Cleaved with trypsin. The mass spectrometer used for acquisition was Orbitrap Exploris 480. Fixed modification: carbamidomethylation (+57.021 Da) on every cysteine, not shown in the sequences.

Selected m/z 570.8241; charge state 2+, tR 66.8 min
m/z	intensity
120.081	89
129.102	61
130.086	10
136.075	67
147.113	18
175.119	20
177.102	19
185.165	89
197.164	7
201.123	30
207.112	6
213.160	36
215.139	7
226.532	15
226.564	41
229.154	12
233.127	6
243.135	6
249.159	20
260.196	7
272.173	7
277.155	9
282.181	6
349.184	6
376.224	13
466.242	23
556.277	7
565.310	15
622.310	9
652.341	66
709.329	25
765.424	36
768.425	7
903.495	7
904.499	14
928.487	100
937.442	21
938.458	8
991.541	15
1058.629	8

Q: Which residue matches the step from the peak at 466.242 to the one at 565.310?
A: The spacing of 99.068 matches valine (V), whose residue mass is 99.068.

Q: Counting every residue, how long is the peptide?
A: 10 residues.

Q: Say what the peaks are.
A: 175.119 (y1) | 466.242 (y4) | 565.310 (y5) | 652.341 (y6) | 765.424 (y7) | 928.487 (y8) | 213.160 (b2) | 376.224 (b3) | 185.165 (a2) | 201.123 (int(LS)) | 249.159 (int(YL-CO)) | 277.155 (int(YL)) | 136.075 (imm. Y)

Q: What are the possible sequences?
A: LVYLSVGAYR (high)

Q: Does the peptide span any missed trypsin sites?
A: There are none.

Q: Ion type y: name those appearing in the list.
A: y1, y4, y5, y6, y7 and y8.